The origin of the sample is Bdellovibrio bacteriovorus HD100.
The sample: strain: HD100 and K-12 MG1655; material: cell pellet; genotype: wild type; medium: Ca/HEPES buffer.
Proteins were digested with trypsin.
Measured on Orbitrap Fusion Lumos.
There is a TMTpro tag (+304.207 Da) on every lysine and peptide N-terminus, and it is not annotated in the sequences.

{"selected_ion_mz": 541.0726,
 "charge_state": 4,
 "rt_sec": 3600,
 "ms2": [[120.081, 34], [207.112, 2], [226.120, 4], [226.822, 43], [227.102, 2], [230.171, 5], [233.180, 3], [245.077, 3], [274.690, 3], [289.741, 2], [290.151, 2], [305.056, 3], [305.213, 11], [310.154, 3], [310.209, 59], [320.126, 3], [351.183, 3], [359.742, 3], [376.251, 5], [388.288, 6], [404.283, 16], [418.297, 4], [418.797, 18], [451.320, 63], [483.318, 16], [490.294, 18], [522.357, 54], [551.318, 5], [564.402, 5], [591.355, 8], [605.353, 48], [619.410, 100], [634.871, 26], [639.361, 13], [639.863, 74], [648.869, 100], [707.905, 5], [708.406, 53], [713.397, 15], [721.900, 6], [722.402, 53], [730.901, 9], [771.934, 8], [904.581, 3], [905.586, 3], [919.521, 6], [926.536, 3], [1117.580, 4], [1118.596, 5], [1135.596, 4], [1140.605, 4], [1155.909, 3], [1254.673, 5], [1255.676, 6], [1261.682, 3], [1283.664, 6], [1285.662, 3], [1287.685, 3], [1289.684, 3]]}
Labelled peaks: 451.320 [y1], 522.357 [y2], 619.410 [y3], 310.209 [y3(2+)], 359.742 [y4(2+)], 404.283 [b1], 418.797 [b2(2+)], 483.318 [b3(2+)], 605.353 [b5(2+)], 648.869 [b6(2+)], 722.402 [b7(2+)], 771.934 [b8(2+)], 639.863 [b6-18(2+)], 713.397 [b7-18(2+)], 245.077 [int ED], 120.081 [immonium F], 305.213 [whole tag]
Peptide: VKEDESFVPAK (high)
Mods: only the fixed ones
Elemental formula: C80[13C]21H164N16[15N]6O28
Order not fixed by the main ion series: D4-E5